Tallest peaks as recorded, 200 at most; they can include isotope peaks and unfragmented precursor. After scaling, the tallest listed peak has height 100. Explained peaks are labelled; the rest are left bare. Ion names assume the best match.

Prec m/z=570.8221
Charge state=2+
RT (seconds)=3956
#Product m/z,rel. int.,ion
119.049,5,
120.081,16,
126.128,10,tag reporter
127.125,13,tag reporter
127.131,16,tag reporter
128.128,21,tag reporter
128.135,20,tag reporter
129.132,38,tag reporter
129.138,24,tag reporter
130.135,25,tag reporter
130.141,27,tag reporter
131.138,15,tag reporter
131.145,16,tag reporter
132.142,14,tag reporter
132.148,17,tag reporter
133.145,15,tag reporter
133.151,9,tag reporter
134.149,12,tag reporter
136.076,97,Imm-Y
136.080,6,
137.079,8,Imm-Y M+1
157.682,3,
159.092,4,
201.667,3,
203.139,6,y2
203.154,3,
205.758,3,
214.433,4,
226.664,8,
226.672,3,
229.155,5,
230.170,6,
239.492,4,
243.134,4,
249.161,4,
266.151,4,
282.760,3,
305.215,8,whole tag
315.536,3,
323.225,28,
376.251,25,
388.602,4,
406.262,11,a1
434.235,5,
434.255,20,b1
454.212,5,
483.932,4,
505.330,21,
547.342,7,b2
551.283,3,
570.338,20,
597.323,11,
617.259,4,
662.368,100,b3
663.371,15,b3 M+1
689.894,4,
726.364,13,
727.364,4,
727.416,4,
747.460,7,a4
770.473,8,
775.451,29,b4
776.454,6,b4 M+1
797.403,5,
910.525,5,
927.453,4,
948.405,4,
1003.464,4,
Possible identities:
1. [+304.2071]-ELDLYLA | 90%
Mods: a TMTpro tag on the N-terminus; Formula: C47[13C]7H86N8[15N]2O16; Share of listed intensity explained: 68%; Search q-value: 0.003

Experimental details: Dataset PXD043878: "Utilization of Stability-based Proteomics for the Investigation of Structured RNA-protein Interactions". Source organism: Homo sapiens. Sample conditions: strain: LNCaP; material: nuclear lysate. Cleavage enzyme: trypsin. The peptide ions were fragmented by HCD; the mass spectrometer was Orbitrap Exploris 480.